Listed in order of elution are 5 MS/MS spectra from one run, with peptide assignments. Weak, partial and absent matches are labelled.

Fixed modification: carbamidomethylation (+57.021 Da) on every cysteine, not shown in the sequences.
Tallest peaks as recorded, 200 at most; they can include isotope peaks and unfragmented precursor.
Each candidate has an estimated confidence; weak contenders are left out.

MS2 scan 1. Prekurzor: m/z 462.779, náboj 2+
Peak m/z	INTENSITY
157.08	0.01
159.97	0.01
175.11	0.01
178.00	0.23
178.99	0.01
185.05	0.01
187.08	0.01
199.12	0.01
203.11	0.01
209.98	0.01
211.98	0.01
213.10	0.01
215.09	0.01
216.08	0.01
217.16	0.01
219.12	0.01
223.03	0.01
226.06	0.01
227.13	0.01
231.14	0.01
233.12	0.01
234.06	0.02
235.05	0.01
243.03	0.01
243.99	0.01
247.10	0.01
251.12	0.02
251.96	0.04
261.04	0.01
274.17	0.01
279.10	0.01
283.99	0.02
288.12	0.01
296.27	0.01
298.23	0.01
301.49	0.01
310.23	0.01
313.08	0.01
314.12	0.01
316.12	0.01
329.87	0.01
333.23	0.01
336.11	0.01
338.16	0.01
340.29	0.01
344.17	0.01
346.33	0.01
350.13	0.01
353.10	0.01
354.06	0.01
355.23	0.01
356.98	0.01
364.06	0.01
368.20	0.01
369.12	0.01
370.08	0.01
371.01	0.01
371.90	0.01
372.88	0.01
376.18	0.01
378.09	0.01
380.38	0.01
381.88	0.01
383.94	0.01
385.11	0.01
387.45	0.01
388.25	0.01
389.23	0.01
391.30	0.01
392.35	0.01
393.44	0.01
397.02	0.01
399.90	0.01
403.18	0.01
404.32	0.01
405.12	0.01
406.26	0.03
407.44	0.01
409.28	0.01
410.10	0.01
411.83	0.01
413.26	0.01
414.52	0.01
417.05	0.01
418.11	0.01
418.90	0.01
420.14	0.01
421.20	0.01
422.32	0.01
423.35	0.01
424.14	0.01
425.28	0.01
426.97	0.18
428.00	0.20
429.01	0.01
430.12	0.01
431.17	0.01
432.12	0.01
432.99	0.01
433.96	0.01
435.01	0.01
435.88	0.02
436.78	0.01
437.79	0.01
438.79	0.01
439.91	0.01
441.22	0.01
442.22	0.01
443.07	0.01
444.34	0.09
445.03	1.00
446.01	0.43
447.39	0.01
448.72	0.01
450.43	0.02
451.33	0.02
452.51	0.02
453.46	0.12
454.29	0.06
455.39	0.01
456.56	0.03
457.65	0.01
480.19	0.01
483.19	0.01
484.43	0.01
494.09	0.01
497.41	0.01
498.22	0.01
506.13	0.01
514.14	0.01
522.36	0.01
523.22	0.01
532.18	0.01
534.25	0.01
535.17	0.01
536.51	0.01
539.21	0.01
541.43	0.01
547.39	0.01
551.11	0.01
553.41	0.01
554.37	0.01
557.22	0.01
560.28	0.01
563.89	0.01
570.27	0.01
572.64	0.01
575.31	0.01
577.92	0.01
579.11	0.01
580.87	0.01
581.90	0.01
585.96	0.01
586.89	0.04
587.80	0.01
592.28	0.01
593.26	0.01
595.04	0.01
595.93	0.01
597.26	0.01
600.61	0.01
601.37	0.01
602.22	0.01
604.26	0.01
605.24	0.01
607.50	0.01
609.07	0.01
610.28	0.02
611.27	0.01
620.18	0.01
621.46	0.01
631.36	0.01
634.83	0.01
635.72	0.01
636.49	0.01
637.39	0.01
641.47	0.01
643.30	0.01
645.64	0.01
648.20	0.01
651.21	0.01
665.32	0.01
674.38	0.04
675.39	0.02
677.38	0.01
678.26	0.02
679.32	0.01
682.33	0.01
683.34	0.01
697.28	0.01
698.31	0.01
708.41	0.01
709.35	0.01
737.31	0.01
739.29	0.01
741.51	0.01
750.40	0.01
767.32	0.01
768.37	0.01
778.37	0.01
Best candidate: LHVEVLSK (0.25)
Peak annotations: 674.38: y6; 406.26: y7++ +H; 251.12: b2 +LH; 453.46: parent-H2O++; 675.39: y6 M+1

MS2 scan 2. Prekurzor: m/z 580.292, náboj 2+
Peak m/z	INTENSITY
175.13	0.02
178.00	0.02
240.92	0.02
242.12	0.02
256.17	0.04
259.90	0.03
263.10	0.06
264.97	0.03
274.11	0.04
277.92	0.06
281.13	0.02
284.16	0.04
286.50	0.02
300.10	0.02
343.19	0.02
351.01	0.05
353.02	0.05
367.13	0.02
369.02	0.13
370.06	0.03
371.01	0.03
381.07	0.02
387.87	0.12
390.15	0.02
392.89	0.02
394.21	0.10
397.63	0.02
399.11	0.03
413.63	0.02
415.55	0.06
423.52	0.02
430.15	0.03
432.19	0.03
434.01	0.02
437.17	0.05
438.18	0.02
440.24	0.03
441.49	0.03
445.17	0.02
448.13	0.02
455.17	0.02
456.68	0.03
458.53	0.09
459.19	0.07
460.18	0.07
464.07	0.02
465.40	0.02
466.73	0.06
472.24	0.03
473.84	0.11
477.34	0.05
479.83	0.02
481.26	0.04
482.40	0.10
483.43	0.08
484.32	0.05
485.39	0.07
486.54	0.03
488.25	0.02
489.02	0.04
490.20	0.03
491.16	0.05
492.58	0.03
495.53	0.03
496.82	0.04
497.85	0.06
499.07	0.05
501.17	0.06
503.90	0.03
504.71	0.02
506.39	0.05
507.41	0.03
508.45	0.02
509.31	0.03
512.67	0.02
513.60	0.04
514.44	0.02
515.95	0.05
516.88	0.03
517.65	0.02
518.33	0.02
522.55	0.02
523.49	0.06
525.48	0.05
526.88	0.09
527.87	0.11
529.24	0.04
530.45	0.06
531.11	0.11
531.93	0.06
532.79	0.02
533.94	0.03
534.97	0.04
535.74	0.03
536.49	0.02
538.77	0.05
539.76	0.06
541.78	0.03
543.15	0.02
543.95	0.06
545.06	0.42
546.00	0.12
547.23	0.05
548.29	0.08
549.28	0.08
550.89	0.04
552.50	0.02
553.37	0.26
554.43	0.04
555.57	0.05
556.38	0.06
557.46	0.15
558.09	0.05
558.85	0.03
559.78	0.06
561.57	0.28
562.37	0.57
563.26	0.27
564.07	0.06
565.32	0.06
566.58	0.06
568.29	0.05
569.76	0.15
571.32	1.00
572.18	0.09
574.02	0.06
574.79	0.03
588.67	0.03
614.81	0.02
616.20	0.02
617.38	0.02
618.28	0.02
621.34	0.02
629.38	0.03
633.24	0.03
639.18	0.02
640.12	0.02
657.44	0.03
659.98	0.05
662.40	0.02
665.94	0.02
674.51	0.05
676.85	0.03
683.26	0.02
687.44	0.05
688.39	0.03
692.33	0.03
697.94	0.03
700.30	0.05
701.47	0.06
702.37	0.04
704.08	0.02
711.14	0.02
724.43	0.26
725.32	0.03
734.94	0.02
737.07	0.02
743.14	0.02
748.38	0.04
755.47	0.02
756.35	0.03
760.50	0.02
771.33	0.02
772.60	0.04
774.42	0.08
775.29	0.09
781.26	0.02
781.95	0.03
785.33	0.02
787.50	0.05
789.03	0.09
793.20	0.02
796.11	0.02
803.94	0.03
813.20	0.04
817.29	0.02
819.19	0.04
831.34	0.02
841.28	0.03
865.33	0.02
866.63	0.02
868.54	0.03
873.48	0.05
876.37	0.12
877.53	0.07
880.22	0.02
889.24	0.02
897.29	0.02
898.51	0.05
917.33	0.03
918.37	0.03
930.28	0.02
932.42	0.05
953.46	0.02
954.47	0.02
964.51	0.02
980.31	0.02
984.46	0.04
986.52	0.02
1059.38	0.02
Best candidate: no peptide assigned

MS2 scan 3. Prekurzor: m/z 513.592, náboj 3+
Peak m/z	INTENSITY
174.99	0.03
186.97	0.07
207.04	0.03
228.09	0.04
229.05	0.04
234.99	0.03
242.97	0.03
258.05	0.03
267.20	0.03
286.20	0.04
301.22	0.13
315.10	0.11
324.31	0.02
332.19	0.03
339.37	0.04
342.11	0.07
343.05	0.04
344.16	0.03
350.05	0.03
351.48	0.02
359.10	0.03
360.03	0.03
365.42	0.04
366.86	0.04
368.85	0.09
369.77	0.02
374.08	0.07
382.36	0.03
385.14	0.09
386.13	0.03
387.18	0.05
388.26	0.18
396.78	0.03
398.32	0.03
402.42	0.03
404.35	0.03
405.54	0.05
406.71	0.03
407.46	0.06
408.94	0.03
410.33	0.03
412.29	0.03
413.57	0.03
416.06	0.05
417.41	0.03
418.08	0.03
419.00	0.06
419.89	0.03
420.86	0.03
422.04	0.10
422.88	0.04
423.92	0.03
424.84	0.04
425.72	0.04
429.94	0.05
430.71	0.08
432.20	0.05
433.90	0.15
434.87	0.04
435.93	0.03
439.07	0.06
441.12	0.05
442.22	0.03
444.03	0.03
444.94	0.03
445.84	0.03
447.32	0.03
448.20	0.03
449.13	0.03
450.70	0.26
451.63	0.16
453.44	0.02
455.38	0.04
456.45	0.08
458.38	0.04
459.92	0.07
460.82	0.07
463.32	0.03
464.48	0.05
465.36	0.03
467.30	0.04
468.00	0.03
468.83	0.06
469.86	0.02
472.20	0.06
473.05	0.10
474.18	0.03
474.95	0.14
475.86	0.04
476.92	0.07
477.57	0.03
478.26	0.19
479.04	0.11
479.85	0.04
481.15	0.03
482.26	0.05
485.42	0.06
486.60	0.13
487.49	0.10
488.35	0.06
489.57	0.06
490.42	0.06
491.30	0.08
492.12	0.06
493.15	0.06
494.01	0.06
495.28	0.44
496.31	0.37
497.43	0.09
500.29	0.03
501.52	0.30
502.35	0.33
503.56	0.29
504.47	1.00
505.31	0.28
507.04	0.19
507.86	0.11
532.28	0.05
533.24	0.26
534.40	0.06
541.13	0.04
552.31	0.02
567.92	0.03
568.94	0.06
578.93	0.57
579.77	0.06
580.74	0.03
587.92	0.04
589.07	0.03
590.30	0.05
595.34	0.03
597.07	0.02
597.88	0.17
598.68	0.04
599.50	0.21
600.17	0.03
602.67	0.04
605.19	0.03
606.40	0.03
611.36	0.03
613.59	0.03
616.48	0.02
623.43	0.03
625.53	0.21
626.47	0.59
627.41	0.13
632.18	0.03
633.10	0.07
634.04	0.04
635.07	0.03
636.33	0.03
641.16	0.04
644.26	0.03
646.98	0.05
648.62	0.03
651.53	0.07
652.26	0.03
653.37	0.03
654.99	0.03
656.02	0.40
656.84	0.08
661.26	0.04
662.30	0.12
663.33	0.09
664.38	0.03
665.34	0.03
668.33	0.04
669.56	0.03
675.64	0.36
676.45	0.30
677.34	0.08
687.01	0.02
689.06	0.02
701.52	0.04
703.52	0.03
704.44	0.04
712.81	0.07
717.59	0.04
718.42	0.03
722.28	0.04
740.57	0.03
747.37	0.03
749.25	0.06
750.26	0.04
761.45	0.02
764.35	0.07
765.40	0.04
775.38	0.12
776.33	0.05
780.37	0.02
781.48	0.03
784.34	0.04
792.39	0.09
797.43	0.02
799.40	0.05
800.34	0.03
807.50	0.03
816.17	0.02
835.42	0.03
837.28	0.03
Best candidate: NNLEHGVIEPAMSK (0.40)
Peak annotations: 533.24: y5; 662.30: y6 +E; 775.38: y7 +I; 388.26: y7++; 599.50: y11++; 656.02: y12++ +L; 578.93: b11-H2O++; 534.40: y5 M+1; 776.33: y7 M+1

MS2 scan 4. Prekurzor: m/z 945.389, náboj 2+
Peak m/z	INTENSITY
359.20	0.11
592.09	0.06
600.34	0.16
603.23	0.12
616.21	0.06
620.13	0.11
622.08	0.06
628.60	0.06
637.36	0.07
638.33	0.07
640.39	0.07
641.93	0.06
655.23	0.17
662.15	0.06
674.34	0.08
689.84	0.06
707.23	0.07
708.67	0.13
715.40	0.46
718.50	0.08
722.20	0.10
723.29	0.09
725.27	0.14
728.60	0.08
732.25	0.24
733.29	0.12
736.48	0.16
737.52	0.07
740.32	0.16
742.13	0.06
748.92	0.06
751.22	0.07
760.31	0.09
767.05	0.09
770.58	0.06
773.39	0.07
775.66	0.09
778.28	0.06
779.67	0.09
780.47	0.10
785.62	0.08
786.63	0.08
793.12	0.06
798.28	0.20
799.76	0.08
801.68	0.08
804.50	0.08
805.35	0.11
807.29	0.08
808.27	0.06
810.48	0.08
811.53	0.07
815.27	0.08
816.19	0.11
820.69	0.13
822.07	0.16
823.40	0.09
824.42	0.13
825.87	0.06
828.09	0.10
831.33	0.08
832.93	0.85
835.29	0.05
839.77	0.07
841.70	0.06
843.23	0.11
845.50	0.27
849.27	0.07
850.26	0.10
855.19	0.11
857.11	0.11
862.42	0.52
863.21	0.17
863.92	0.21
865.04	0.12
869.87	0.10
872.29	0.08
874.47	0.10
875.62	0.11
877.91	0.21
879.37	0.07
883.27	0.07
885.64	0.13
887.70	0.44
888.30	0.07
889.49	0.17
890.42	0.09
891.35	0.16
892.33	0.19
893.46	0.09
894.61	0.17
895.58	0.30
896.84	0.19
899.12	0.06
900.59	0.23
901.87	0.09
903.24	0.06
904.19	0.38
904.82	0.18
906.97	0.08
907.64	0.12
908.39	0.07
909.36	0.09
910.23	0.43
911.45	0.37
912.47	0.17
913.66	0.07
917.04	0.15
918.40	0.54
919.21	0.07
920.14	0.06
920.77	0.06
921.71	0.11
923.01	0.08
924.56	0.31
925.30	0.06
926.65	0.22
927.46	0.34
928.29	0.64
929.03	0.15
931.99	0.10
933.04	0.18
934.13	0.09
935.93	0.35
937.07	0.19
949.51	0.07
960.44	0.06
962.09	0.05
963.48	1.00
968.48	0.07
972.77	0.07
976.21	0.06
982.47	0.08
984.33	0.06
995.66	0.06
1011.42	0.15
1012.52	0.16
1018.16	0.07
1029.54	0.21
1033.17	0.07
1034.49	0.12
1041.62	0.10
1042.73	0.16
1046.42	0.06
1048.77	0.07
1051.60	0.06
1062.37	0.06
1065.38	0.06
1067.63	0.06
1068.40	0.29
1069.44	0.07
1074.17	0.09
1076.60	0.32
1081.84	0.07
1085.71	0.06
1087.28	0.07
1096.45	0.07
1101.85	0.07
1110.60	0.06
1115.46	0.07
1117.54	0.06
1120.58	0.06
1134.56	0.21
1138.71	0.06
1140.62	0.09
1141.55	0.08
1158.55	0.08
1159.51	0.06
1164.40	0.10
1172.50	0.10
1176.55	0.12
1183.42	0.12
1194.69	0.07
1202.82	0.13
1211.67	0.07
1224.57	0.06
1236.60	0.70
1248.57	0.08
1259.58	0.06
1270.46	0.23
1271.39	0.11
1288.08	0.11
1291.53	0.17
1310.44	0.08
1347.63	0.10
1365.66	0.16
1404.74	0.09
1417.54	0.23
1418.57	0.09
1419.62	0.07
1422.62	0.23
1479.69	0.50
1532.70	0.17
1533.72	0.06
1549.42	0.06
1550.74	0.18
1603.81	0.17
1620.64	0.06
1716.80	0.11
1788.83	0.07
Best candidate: AQAAMFSDPNMAMDMMK (0.80)
Peak annotations: 655.23: y5; 1068.40: y9; 1183.42: y10 +D; 1270.46: y11 +S; 1417.54: y12 +F; 810.48: y14++ +AM; 910.23: y16++ +QA; 620.13: b6; 707.23: b7 +S; 1164.40: b11; 603.23: b6-NH3; 805.35: b8-NH3; 935.93: parent-H2O++; 1069.44: y9 M+1; 1271.39: y11 M+1; 1418.57: y12 M+1

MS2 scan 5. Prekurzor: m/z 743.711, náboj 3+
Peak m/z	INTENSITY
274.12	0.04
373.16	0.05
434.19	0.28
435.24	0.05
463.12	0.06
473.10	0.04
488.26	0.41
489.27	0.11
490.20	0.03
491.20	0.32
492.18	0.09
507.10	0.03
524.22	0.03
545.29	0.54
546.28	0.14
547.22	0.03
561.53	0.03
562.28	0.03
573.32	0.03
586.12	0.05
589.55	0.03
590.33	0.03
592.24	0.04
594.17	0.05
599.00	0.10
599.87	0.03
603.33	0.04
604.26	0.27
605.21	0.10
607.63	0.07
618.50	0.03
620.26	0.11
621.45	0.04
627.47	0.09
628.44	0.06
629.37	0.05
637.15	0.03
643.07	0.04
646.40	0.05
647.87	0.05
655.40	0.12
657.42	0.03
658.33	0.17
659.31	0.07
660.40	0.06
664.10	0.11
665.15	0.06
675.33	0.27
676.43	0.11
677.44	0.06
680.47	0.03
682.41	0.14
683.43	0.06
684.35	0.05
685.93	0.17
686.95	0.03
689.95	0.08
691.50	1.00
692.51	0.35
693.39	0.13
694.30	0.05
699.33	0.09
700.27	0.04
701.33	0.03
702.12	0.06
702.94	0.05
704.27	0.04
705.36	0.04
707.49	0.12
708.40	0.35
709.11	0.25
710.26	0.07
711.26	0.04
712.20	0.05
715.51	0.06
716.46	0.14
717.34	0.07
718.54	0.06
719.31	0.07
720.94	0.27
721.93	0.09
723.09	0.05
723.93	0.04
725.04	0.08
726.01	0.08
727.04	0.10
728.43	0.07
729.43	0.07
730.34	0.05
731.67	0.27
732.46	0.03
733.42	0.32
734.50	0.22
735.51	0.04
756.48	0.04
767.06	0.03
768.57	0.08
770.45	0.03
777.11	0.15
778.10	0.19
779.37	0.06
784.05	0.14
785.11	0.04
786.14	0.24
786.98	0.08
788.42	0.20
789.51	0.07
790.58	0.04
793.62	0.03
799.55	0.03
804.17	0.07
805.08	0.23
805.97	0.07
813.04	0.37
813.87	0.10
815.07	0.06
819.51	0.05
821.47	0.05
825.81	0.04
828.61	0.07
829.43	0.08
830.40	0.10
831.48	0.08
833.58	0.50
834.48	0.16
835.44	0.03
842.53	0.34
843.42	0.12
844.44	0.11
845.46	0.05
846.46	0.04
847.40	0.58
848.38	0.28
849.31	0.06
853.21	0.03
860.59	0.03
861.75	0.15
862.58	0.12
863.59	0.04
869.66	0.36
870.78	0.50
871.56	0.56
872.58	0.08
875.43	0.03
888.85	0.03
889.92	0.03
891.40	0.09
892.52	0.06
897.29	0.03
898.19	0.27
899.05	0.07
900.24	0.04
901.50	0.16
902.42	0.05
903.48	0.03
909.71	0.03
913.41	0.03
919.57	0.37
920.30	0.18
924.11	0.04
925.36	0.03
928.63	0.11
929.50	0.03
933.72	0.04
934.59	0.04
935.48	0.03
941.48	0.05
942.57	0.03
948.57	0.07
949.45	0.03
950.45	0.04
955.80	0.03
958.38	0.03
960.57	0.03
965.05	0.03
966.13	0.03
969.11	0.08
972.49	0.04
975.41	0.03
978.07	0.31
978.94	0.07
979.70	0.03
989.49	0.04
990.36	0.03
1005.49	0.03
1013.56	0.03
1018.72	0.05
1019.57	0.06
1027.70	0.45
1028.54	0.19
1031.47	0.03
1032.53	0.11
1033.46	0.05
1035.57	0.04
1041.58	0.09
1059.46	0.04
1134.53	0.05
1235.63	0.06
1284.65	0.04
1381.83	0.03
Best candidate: HIPVISGTEMMGMVSIGDVVR with an M+1 precursor (0.25); else HIPVISGAQM(+15.99)M(+15.99)GMVSIGDVVR (0.20)
Peak annotations, assuming the first: 274.12: y2 +VR; 488.26: y4 +DV; 545.29: y5 +G; 658.33: y6 +I; 1032.53: y10; 891.40: y17++; 934.59: b9; 599.00: b11++ +MM; 627.47: b12++ +G; 786.14: b15++ +MVS; 842.53: b16++ +I; 870.78: b17++ +G; 928.63: b18++ +D; 978.07: b19++ +V; 1027.70: b20++ +V; 733.42: b14-H2O++; 777.11: b15-H2O++; 833.58: b16-H2O++; 919.57: b18-H2O++; 969.11: b19-H2O++; 489.27: y4 M+1; 546.28: y5 M+1; 659.31: y6 M+1; 935.48: b9 M+1; 1033.46: y10 M+1

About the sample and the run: Digestion of the proteins employed trypsin. Fragmentation | CID. Fragments were measured at unit resolution, so match them within 0.5 m/z.